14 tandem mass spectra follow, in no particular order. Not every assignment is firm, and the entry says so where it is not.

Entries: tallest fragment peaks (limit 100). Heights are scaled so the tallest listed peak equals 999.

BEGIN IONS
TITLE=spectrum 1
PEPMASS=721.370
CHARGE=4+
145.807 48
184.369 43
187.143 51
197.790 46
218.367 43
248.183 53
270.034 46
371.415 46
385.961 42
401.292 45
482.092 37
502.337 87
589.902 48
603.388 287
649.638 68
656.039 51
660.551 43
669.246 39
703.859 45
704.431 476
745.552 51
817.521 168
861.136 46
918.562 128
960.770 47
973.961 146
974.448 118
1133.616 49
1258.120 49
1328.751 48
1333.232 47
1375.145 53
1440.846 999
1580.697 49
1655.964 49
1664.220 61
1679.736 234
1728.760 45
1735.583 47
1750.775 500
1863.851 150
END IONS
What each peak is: 401.292 (y3+ +ILR); 502.337 (y4+ +T); 603.388 (y5+ +T); 704.431 (y6+ +T); 817.521 (y7+ +L); 918.562 (y8+ +T); 1679.736 (b12+); 1750.775 (b13+ +A); 1863.851 (b14+ +L); 973.961 (b15-H2O++); 974.448 (b15-NH3++)
Best hit: [TMT6plex]-TFHETLNC[Propionamide]C[Propionamide]GSN[Deamidated]ALTTLTTTILR
Probability: 45%
Alternative assignments: [TMT6plex]-TFHETLN[Deamidated]C[Propionamide]C[Propionamide]GSNALTTLTTTILR (35%)
Protein: CD81 antigen (Cd81, P35762) | Organism: Mus musculus

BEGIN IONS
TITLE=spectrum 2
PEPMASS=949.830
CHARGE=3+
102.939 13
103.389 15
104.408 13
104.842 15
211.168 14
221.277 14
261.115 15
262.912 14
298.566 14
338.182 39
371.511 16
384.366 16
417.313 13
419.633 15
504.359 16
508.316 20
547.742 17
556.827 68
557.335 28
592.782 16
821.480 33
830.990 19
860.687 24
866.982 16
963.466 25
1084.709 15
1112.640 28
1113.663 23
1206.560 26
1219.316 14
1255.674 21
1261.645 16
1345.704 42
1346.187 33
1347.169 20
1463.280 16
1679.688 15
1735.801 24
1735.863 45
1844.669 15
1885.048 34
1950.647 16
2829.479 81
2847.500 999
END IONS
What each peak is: 338.182 (y2+ +YR); 963.466 (y8+); 1206.560 (y10+ +QD); 1735.863 (y13+ +GK[TMT6plex]D); 1112.640 (b7+); 556.827 (b7++); 821.480 (b10++ +GK[TMT6plex]D); 1885.048 (b12+ +QD); 1255.674 (b18++); 2847.500 (prec+)
Best hit: [TMT6plex]-VVHLYRN[Deamidated]GK[TMT6plex]DQDAEQAPEYR
Probability: 50%

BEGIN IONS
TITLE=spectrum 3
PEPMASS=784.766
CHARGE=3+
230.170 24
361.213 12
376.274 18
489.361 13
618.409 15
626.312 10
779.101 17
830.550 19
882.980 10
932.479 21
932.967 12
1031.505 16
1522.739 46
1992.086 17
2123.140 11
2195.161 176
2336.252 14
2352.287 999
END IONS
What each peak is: 376.274 (y1+ +K[TMT6plex]); 489.361 (y2+ +I); 618.409 (y3+ +E); 830.550 (y5+ +LV); 882.980 (y14++); 1992.086 (y16+ +QV); 361.213 (b1+ +[TMT6plex]-M); 1522.739 (b12+); 779.101 (prec-NH3+++); 2352.287 (prec+); 230.170 (cleaved tag)
Best hit: [TMT6plex]-MQVNAEEVVVGDLVEIK[TMT6plex] plus a sodium ion in place of a proton (+21.982 Da), site not determined
Probability: 40%

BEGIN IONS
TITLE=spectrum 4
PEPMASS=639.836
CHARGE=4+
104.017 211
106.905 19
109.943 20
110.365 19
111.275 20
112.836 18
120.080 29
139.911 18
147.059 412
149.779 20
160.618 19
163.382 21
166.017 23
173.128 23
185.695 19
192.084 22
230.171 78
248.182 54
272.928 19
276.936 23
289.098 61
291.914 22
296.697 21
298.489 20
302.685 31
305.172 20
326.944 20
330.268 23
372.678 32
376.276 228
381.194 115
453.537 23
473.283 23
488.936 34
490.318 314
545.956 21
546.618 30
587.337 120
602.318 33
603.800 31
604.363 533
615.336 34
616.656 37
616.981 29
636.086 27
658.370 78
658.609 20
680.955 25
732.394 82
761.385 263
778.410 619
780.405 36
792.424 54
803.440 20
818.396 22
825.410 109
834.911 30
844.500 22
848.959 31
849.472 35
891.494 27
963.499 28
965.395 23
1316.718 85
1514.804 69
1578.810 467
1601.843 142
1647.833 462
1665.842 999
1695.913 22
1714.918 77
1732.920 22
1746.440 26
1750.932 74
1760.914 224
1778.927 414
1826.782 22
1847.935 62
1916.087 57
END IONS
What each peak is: 376.276 (y1+ +K[TMT6plex]); 490.318 (y2+ +N); 604.363 (y3+ +N); 302.685 (y3++); 778.410 (y4+ +C[Propionamide]); 891.494 (y5+ +I); 658.370 (b7++); 587.337 (y3-NH3+); 761.385 (y4-NH3+); 381.194 (y4-NH3++); 780.405 (b9-H2O++); 1647.833 (b10-NH3+); 1760.914 (b11-NH3+); 289.098 (int C[Propionamide]N); 120.080 (immonium F); 230.171 (cleaved tag)
Best hit: [TMT6plex]-MHESMK[TMT6plex]LFDSIC[Propionamide]NNK[TMT6plex] as its M+1 isotope
Probability: 90%
Explained intensity: 42% | Cleavages seen: 6 of 14

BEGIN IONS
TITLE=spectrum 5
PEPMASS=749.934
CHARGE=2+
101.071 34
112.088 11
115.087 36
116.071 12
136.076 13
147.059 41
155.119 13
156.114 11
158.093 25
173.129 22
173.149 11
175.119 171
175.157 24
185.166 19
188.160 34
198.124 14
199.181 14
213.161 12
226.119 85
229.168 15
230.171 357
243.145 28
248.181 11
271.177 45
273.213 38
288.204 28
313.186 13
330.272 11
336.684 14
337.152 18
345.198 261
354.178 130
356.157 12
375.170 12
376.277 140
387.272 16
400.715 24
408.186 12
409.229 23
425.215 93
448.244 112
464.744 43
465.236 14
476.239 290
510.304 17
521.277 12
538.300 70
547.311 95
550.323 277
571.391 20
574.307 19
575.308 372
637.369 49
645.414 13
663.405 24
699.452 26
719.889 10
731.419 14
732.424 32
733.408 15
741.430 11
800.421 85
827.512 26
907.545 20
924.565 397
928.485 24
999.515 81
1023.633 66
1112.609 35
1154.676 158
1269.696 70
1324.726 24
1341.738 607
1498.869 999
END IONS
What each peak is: 175.119 (y1+ +R); 288.204 (y2+ +I); 387.272 (y3+ +V); 571.391 (y5+ +AL); 699.452 (y6+ +Q); 827.512 (y7+ +Q); 924.565 (y8+ +P); 1023.633 (y9+ +V); 1154.676 (y10+ +M); 345.198 (b1+ +[TMT6plex]-N[Deamidated]); 476.239 (b2+ +M); 575.308 (b3+ +V); 800.421 (b5+ +PQ); 928.485 (b6+ +Q); 999.515 (b7+ +A); 1112.609 (b8+ +L); 158.093 (y1-NH3+); 271.177 (y2-NH3+); 907.545 (y8-NH3+); 448.244 (a2+); 547.311 (a3+); 741.430 (prec-NH3++); 1498.869 (prec+); 313.186 (int QAL); 354.178 (int PQQ); 425.215 (int PQQA); 538.300 (int PQQAL); 637.369 (int PQQALV); 101.071 (immonium Q); 112.088 (immonium R-NH3); 230.171 (cleaved tag)
Best hit: [TMT6plex]-N[Deamidated]MVPQQALVIR
Probability: 99%
Explained intensity: 68% | Cleavages seen: 10 of 10

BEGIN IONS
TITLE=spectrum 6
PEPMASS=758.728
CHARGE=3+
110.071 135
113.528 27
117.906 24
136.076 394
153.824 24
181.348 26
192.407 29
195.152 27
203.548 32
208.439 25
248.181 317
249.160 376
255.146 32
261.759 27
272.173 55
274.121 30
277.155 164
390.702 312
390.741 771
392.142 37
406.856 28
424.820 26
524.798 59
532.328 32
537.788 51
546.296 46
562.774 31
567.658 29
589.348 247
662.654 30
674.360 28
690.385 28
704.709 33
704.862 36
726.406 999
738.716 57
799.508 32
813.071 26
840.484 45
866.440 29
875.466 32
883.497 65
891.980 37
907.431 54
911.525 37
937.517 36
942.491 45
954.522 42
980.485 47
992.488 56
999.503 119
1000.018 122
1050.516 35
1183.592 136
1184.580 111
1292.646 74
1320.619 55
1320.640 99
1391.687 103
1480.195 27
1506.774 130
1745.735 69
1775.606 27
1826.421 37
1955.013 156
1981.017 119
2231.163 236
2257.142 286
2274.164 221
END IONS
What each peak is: 272.173 (y2+ +PR); 532.328 (y4+ +FL); 589.348 (y5+ +G); 726.406 (y6+ +H); 883.497 (y7+ +R[Deamidated]); 954.522 (y8+ +A); 546.296 (y9++ +H); 937.517 (b7+); 1183.592 (b9+ +MD); 1320.640 (b10+ +H); 1391.687 (b11+ +A); 1050.516 (b17++); 255.146 (y2-NH3+); 537.788 (y9-NH3++); 1320.619 (y11-NH3+); 1292.646 (a10+); 2274.164 (prec+); 110.071 (immonium H); 136.076 (immonium Y)
Best hit: [TMT6plex]-YLATASTMDHAR[Deamidated]HGFLPR
Probability: 90%
Explained intensity: 39% | Cleavages seen: 9 of 17 | Protein: Myelin basic protein (Mbp, P04370) | Organism: Mus musculus

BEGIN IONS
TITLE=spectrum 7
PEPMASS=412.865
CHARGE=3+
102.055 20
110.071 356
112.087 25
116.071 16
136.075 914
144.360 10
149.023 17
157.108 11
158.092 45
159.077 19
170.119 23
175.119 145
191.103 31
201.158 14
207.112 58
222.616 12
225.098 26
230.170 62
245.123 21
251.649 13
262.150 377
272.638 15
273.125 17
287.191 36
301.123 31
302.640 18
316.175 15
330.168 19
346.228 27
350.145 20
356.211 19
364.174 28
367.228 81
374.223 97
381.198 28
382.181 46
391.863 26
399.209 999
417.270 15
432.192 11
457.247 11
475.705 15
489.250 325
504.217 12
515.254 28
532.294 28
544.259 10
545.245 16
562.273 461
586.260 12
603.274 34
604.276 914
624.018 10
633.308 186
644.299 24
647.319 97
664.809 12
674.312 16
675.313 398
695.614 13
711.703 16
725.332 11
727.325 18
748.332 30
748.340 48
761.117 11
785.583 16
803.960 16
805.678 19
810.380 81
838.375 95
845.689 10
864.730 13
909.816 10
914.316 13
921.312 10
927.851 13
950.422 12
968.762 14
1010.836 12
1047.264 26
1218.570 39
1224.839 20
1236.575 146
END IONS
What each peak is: 175.119 (y1+ +R); 262.150 (y2+ +S); 399.209 (y3+ +H); 562.273 (y4+ +Y); 633.308 (y5+ +A); 748.340 (y6+ +D); 475.705 (y8++ +SN[Deamidated]); 287.191 (b1+ +[TMT6plex]-G); 374.223 (b2+ +S); 489.250 (b3+ +N[Deamidated]); 604.276 (b4+ +D); 675.313 (b5+ +A); 838.375 (b6+ +Y); 157.108 (y1-H2O+); 158.092 (y1-NH3+); 245.123 (y2-NH3+); 381.198 (y3-H2O+); 382.181 (y3-NH3+); 191.103 (y3-H2O++); 544.259 (y4-H2O+); 545.245 (y4-NH3+); 272.638 (y4-H2O++); 273.125 (y4-NH3++); 356.211 (b2-H2O+); 586.260 (b4-H2O+); 346.228 (a2+); 647.319 (a5+); 810.380 (a6+); 1236.575 (prec+); 225.098 (int HS); 110.071 (immonium H); 112.087 (immonium R-NH3); 136.075 (immonium Y); 230.170 (cleaved tag)
Best hit: [TMT6plex]-GSN[Deamidated]DAYHSR
Probability: 99%
Explained intensity: 86% | Cleavages seen: 8 of 8 | Protein: Cystatin-C (Cst3, P21460) | Organism: Mus musculus

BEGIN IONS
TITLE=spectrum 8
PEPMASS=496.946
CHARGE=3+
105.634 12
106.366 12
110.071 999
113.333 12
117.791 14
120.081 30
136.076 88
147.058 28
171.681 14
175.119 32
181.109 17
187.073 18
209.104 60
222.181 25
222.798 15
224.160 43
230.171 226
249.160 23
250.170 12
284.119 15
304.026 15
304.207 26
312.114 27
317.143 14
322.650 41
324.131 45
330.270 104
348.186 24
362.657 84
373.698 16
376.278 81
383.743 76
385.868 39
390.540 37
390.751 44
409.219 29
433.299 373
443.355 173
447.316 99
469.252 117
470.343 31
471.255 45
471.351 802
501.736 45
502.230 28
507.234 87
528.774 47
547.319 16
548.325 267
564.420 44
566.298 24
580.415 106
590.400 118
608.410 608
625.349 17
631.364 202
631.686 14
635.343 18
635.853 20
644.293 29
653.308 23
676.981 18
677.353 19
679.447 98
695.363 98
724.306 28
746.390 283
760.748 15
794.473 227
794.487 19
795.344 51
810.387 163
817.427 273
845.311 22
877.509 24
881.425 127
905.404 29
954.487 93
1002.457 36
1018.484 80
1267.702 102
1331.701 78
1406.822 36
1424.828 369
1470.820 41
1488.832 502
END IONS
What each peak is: 376.278 (y1+ +K[TMT6plex]); 433.299 (y2+ +G); 548.325 (y3+ +D); 695.363 (y4+ +M[Oxidation]); 348.186 (y4++); 810.387 (y5+ +D); 881.425 (y6+ +A); 1018.484 (y7+ +H); 471.351 (b2+ +K[TMT6plex]I); 608.410 (b3+ +H); 679.447 (b4+ +A); 794.473 (b5+ +D); 471.255 (b6++ +M[Oxidation]); 528.774 (b7++ +D); 631.364 (y4-CH4SO+); 677.353 (y4-H2O+); 746.390 (y5-CH4SO+); 817.427 (y6-CH4SO+); 954.487 (y7-CH4SO+); 590.400 (b3-H2O+); 877.509 (b6-CH4SO+); 330.270 (a1+); 443.355 (a2+); 580.415 (a3+); 1488.832 (prec+); 181.109 (int HA-CO); 187.073 (int AD); 209.104 (int HA); 324.131 (int HAD); 110.071 (immonium H); 230.171 (cleaved tag)
Best hit: K[TMT6plex]IHADM[Oxidation]DGK[TMT6plex]
Probability: 95%
Explained intensity: 73% | Cleavages seen: 7 of 8 | Protein: PH and SEC7 domain-containing protein 3 (Psd3, Q2PFD7) | Organism: Mus musculus

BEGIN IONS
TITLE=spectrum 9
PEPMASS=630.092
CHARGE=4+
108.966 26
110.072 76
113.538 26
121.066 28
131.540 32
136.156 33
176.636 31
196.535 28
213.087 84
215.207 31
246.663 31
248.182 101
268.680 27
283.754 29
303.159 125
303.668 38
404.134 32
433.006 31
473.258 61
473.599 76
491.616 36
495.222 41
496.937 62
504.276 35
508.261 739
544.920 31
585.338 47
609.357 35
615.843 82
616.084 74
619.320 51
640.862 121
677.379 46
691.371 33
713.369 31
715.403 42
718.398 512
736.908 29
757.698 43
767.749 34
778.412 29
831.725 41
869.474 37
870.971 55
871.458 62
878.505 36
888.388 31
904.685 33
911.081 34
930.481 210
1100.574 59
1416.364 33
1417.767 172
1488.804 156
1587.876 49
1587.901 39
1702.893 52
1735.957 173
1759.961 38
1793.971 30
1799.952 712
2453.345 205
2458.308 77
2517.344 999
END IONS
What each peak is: 640.862 (y10++); 1417.767 (y11+ +H); 473.258 (y11+++); 1488.804 (y12+ +A); 496.937 (y12+++); 1587.876 (y13+ +V); 1702.893 (y14+ +D); 1799.952 (y15+ +P); 508.261 (b2+ +[TMT6plex]-DY); 718.398 (b4+ +PL); 930.481 (b6+ +PD); 1100.574 (b8+ +VA); 619.320 (b9++ +H); 1735.957 (y15-CH4SO+); 2517.344 (prec+); 213.087 (int PD); 110.072 (immonium H)
Best hit: [TMT6plex]-DYPLPDVAHVTM[Oxidation]LSASQK[TMT6plex]A
Probability: 85%
Explained intensity: 67% | Cleavages seen: 7 of 18 | Protein: Cytochrome c oxidase subunit 4 isoform 1, mitochondrial (Cox4i1, P19783) | Organism: Mus musculus

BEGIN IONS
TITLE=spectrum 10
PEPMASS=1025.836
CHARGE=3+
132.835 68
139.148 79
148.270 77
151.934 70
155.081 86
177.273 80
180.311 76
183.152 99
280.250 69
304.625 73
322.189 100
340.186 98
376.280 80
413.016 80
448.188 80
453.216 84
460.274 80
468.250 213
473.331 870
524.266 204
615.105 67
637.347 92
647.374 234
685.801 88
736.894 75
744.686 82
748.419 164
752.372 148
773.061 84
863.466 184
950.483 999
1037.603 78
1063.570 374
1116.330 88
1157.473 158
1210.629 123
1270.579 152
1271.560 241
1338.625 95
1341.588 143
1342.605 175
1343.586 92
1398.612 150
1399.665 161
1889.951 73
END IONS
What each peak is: 376.280 (y1+ +K[TMT6plex]); 473.331 (y2+ +P); 647.374 (y3+ +C[Propionamide]); 748.419 (y4+ +T); 863.466 (y5+ +D); 950.483 (y6+ +S); 1063.570 (y7+ +I); 1210.629 (y8+ +F); 322.189 (b3+ +AIH); 524.266 (b5+ +MA); 637.347 (b6+ +L); 752.372 (b7+ +D); 1157.473 (b10+ +C[Propionamide]C[Propionamide]G); 1270.579 (b11+ +I); 1341.588 (b12+ +A); 1398.612 (b13+ +G); 155.081 (int GP); 340.186 (int PLE)
Best hit: AIHMALDC[Propionamide]C[Propionamide]GIAGPLEQFISDTC[Propionamide]PK[TMT6plex]
Probability: 99%
Explained intensity: 62% | Cleavages seen: 16 of 24 | Protein: CD9 antigen (Cd9, P40240) | Organism: Mus musculus

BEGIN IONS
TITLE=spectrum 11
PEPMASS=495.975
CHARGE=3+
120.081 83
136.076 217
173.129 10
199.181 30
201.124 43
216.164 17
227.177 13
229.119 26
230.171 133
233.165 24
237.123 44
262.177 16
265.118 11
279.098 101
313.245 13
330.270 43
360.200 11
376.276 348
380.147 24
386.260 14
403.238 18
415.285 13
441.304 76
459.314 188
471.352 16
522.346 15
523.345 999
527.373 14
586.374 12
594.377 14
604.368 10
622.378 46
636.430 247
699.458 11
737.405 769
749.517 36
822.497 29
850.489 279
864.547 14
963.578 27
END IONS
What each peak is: 376.276 (y1+ +K[TMT6plex]); 523.345 (y2+ +F); 262.177 (y2++); 636.430 (y3+ +L); 749.517 (y4+ +L); 864.547 (y5+ +D); 459.314 (b2+ +K[TMT6plex]T); 622.378 (b3+ +Y); 737.405 (b4+ +D); 850.489 (b5+ +L); 963.578 (b6+ +L); 441.304 (b2-H2O+); 604.368 (b3-H2O+); 360.200 (b4-H2O++); 330.270 (a1+); 594.377 (a3+); 822.497 (a5+); 199.181 (int LL-CO); 201.124 (int DL-CO); 227.177 (int LL); 229.119 (int DL); 237.123 (int TY-CO); 265.118 (int TY); 279.098 (int YD); 380.147 (int TYD); 120.081 (immonium F); 136.076 (immonium Y); 230.171 (cleaved tag)
Best hit: K[TMT6plex]TYDLLFK[TMT6plex]
Probability: 90%
Explained intensity: 96% | Cleavages seen: 6 of 7 | Protein: Ras-related protein Rab-10 (Rab10, P61027) | Organism: Mus musculus

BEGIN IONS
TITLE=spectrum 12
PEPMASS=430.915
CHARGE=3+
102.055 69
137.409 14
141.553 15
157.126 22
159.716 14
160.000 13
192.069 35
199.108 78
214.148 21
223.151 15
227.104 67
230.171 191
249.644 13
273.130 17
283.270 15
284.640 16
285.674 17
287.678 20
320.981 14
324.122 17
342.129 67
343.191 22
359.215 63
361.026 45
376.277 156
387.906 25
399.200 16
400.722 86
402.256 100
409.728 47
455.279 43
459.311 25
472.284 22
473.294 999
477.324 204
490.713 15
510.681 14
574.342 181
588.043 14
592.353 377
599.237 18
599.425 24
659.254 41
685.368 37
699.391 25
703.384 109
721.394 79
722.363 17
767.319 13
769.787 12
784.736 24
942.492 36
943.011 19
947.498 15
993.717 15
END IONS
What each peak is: 376.277 (y1+ +K[TMT6plex]); 477.324 (y2+ +T); 592.353 (y3+ +D); 721.394 (y4+ +E); 409.728 (y5++ +P); 473.294 (b2+ +K[TMT6plex]D); 285.674 (b3++ +P); 699.391 (b4+ +E); 459.311 (y2-H2O+); 574.342 (y3-H2O+); 287.678 (y3-H2O++); 703.384 (y4-H2O+); 400.722 (y5-H2O++); 455.279 (b2-H2O+); 399.200 (b5-NH3++); 199.108 (int PE-CO); 227.104 (int PE); 324.122 (int DPE-H2O); 342.129 (int DPE); 102.055 (immonium E); 230.171 (cleaved tag)
Best hit: K[TMT6plex]DPEDTK[TMT6plex]
Probability: 75%
Alternative assignments: [TMT6plex]-KDPEDTK[TMT6plex] (10%)

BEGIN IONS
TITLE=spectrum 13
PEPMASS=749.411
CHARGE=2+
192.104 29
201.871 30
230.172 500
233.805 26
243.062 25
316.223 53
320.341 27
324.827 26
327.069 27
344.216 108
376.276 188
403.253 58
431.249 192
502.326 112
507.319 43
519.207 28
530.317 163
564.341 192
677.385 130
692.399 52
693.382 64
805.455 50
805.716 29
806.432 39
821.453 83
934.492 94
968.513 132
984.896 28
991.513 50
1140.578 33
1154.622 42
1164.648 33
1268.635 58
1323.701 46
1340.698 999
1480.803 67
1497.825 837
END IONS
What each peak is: 376.276 (y1+ +K[TMT6plex]); 507.319 (y2+ +M); 564.341 (y3+ +G); 692.399 (y4+ +Q); 821.453 (y5+ +Q[Deamidated]); 968.513 (y6+ +F); 1154.622 (y8+ +SV); 344.216 (b1+ +[TMT6plex]-N); 431.249 (b2+ +S); 530.317 (b3+ +V); 677.385 (b4+ +F); 806.432 (b5+ +Q[Deamidated]); 934.492 (b6+ +Q); 991.513 (b7+ +G); 316.223 (a1+); 403.253 (a2+); 502.326 (a3+); 1497.825 (prec+); 230.172 (cleaved tag)
Best hit: [TMT6plex]-NSVFQ[Deamidated]QGMK[TMT6plex]
Probability: 60%
Alternative assignments: [TMT6plex]-NSVFQQ[Deamidated]GMK[TMT6plex] (40%)

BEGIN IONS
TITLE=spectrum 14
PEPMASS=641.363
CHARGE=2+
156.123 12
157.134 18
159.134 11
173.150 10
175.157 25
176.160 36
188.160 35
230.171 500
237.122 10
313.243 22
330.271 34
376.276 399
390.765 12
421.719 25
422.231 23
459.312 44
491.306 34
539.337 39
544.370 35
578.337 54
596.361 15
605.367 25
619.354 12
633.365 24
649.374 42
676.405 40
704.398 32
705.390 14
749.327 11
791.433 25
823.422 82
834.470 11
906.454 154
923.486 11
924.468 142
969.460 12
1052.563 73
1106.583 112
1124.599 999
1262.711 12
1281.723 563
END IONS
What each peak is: 376.276 (y1+ +K[TMT6plex]); 491.306 (y2+ +D); 578.337 (y3+ +S); 649.374 (y4+ +A); 823.422 (y5+ +C[Propionamide]); 924.468 (y6+ +T); 459.312 (b2+ +K[TMT6plex]T); 633.365 (b3+ +C[Propionamide]); 704.398 (b4+ +A); 791.433 (b5+ +S); 906.454 (b6+ +D); 330.271 (a1+); 605.367 (a3+); 676.405 (a4+); 1281.723 (prec+); 230.171 (cleaved tag)
Best hit: K[TMT6plex]TC[Propionamide]ASDK[TMT6plex]
Probability: 70%
Alternative assignments: [TMT6plex]-KTC[Propionamide]ASDK[TMT6plex] (20%)
Protein: Unconventional myosin-Id (Myo1d, Q5SYD0) | Organism: Mus musculus

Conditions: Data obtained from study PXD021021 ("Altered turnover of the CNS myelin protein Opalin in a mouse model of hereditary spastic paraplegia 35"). Species sampled: Mus musculus. The digestion used trypsin. The instrument in this experiment was LTQ Orbitrap Velos. Note that fragments of known charge are reported as if singly charged.